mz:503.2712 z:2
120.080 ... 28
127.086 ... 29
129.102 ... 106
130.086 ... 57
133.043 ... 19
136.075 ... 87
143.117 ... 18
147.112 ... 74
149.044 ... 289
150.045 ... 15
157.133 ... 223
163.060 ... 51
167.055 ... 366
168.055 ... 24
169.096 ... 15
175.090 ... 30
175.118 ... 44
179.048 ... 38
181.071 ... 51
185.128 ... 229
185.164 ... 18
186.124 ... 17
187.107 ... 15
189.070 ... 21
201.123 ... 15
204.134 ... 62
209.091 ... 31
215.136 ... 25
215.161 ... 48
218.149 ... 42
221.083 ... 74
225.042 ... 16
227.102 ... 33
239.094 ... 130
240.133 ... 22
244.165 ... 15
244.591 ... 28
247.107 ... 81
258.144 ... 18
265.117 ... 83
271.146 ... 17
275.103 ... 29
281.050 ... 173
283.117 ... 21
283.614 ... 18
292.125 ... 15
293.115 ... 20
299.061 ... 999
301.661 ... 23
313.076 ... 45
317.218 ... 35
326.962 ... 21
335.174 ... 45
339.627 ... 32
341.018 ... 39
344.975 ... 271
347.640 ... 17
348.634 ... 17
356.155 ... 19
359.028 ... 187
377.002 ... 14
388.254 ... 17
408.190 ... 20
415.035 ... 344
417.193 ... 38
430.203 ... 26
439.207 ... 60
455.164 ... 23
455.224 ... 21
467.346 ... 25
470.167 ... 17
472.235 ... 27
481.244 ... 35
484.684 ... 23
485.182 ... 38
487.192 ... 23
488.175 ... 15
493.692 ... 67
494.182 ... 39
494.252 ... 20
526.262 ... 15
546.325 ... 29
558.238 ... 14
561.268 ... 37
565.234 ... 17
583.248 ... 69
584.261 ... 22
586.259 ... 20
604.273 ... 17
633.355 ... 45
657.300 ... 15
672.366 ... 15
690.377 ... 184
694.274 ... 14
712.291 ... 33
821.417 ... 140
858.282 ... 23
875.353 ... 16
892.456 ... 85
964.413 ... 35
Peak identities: [(147.112, "y1"), (218.149, "y2"), (317.218, "y3"), (388.254, "y4"), (546.325, "y6"), (633.355, "y7"), (690.377, "y8"), (821.417, "y9"), (892.456, "y10"), (185.128, "b2"), (129.102, "y1-H2O"), (130.086, "y1-NH3"), (201.123, "y2-NH3"), (672.366, "y8-H2O"), (157.133, "a2")]
Possible identities:
  IAMGSGTAVAK | very likely
Elemental formula: C42H76N12O14S
Calculated mass: 1004.5325 Da
Mass error: -4.6 ppm
Share of listed intensity explained: 20%
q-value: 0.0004
Specificity: one end was not made by the enzyme
Order not shown by the fragments: G6-T7

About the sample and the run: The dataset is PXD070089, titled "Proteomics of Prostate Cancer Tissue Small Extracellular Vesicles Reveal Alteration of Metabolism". Material from Mus musculus was analysed. Conditions of this sample: material: prostate tissue small extracellular vesicles; extract: ultracentrifugation with iodixanol density cushion. The protease here was trypsin. The peptide ions were fragmented by HCD; the mass spectrometer was Q Exactive HF.